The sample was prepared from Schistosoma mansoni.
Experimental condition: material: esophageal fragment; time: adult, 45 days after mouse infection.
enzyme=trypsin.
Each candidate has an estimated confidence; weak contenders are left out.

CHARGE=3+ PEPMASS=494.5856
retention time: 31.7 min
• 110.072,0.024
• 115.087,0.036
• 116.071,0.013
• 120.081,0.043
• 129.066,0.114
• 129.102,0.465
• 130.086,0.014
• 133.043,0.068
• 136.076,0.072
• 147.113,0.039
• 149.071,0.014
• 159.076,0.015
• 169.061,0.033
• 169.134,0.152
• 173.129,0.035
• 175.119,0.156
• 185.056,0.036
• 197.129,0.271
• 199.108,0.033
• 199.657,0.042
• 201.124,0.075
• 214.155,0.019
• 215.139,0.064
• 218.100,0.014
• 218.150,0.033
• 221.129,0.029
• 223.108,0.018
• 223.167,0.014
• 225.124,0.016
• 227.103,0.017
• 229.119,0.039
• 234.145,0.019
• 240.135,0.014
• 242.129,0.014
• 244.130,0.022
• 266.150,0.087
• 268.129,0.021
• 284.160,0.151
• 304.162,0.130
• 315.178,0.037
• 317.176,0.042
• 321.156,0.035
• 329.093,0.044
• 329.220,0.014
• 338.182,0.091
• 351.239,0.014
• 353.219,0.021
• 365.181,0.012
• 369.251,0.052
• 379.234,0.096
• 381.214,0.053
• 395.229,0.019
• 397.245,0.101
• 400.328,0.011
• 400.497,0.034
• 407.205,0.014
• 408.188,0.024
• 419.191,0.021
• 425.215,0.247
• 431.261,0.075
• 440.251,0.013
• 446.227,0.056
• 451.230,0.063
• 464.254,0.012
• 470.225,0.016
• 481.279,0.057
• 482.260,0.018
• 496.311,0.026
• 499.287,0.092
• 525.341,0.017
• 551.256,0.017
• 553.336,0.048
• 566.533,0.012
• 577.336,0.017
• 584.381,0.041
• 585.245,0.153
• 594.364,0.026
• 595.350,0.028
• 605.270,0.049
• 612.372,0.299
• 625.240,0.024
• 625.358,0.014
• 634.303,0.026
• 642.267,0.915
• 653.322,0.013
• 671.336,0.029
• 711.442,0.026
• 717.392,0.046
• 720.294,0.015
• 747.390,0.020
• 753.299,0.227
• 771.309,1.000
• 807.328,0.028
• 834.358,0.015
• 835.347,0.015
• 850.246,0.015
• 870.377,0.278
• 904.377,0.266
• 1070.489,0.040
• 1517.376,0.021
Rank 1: SKPVSIVEGC(cam)SYR - 90%; alternatively KSPVSIVEGC(cam)SYR - 5%
The order of two neighbouring residues is in doubt.
Mods: carbamidomethylation on C10
Formula: C63H104N18O21S
Calculated mass: 1480.7344 Da
Precursor error: +0.4 ppm
Cleavages seen: 9 of 12
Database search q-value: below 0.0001
Taxon: Schistosoma mansoni
Measured neutral mass: 1480.735 Da
Peak identities for the first candidate: y1 = 175.12; y2 = 338.18; y3 = 425.22; y4 = 585.25; y5 = 642.27; y6 = 771.31; y7 = 870.38; y9 = 1070.49; b5 = 499.29; b6 = 612.37; b7 = 711.44; y2-NH3 = 321.16; y3-H2O = 407.21; y3-NH3 = 408.19; y5-NH3 = 625.24; y6-H2O = 753.30; b2-NH3 = 199.11; b4-NH3 = 395.23; b5-H2O = 481.28; b5-NH3 = 482.26; b6-H2O = 594.36; b6-NH3 = 595.35; b9-H2O^2 = 440.25; a6 = 584.38; internal PV-CO = 169.13; internal SI-CO = 173.13; internal PV = 197.13; internal SI = 201.12; internal VE = 229.12; internal PVS-H2O = 266.15; internal PVS = 284.16; internal PVSI = 397.25; internal PVSIV = 496.31; internal PVSIVE = 625.36; Imm-C(cam) = 133.04; Imm-Y = 136.08
Probable co-eluting peptide: EIDDPEDKKPSDWDER/4 at m/z 494.22, with y2 = 304.16; y3 = 419.19; y4 = 605.27; y5 = 720.29; y6 = 807.33; y7 = 904.38